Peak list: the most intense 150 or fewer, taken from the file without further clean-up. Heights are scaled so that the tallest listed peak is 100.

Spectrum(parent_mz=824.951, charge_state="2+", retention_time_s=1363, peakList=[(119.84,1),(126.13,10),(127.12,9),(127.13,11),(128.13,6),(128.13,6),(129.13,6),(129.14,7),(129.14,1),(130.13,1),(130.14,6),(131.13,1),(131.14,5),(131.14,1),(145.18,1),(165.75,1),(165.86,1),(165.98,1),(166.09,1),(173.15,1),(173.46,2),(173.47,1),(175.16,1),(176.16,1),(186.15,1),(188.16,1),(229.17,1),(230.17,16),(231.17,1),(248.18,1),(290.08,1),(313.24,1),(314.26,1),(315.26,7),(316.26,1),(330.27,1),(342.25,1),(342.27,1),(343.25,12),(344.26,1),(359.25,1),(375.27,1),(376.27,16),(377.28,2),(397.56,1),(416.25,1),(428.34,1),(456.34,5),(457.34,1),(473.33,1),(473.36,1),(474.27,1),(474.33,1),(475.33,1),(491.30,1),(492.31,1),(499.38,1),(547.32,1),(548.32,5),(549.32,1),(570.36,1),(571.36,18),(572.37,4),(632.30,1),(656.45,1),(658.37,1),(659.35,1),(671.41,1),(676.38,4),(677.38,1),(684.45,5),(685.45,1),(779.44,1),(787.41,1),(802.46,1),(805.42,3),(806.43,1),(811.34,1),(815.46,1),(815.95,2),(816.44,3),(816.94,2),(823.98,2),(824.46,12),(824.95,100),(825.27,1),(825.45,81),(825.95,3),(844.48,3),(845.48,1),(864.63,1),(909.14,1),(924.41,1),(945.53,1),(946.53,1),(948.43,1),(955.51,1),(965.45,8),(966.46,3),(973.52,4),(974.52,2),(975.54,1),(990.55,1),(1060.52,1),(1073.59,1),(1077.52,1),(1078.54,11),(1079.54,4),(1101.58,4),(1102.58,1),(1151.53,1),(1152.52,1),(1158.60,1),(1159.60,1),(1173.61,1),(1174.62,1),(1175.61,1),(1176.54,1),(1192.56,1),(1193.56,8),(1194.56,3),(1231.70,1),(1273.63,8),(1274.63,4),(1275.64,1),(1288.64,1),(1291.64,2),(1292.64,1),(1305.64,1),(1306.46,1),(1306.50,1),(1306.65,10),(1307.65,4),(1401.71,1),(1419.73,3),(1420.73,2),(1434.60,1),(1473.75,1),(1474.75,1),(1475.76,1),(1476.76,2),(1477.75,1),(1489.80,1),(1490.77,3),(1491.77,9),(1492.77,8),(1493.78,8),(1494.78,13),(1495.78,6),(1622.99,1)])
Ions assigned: reporter ion at 126.13, reporter ion at 127.12, reporter ion at 127.13, reporter ion at 128.13, reporter ion at 128.13, reporter ion at 129.13, reporter ion at 129.14, reporter ion at 129.14, reporter ion at 130.13, reporter ion at 130.14, reporter ion at 131.13, reporter ion at 131.14, reporter ion at 131.14, cleaved tag at 230.17, cleaved tag iso1 at 231.17, int(C(+57.02)E) at 290.08, a1+ at 315.26, a1+ iso1 at 316.26, b1+ at 343.25, b1+ iso1 at 344.26, y1-NH3+ at 359.25, y1+ at 376.27, y1+ iso1 at 377.28, a2+ at 428.34, b2+ at 456.34, b2+ iso1 at 457.34, y2-NH3+ at 474.27, y2+ at 491.30, y2+ iso1 at 492.31, y3+ at 548.32, y3+ iso1 at 549.32, b3+ at 571.36, b3+ iso1 at 572.37, a4+ at 656.45, y4-H2O+ at 658.37, y4-NH3+ at 659.35, y4+ at 676.38, y4+ iso1 at 677.38, b4+ at 684.45, b4+ iso1 at 685.45, y5-H2O+ at 787.41, y5+ at 805.42, y5+ iso1 at 806.43, parent-H2O++ at 815.95, parent-NH3++ at 816.44, parent-NH3++ iso1 at 816.94, parent++ at 824.95, parent++ iso1 at 825.45, parent++ iso2 at 825.95, b5+ at 844.48, b5+ iso1 at 845.48, a6+ at 945.53, a6+ iso1 at 946.53, y6-NH3+ at 948.43, b6-H2O+ at 955.51, y6+ at 965.45, y6+ iso1 at 966.46, b6+ at 973.52, b6+ iso1 at 974.52, y7-H2O+ at 1060.52, a7+ at 1073.59, y7+ at 1078.54, y7+ iso1 at 1079.54, b7+ at 1101.58, b7+ iso1 at 1102.58, b8+ at 1158.60, b8+ iso1 at 1159.60, y8-NH3+ at 1176.54, y8+ at 1193.56, y8+ iso1 at 1194.56, b9+ at 1273.63, b9+ iso1 at 1274.63, b9+ iso2 at 1275.64, y9-H2O+ at 1288.64, y9+ at 1306.65, y9+ iso1 at 1307.65
Peptide call: (+229.16)-IIDIC(+57.02)EQGDK(+229.16), 0.99
PTMs: a TMT 6/10/11-plex tag on the N-terminus, carbamidomethylation on C5 and a TMT 6/10/11-plex tag on K10
Share of listed intensity explained: 82%
Cleavages seen: 9 of 9
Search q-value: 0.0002
From protein: Putative curved DNA-binding protein (CTHT_0023380, G0S4S7)
Species: Chaetomium thermophilum
Measured neutral mass: 1647.887 Da

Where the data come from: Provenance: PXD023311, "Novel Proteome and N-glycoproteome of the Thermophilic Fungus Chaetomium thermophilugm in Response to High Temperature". Material from Thermochaetoides thermophila was analysed. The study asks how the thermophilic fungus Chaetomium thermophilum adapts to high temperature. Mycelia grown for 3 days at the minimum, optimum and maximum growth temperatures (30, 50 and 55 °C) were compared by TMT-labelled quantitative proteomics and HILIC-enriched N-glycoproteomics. Conditions of this sample: strain: CGMCC 3.17990; material: mycelium; medium: CCM medium; time: 3 days growth; temperature: 30, 50 and 55 °C mixed in one TMT set; fraction: 10. Proteins were proteolysed with trypsin. Fragmentation: HCD; instrument: Q Exactive Plus.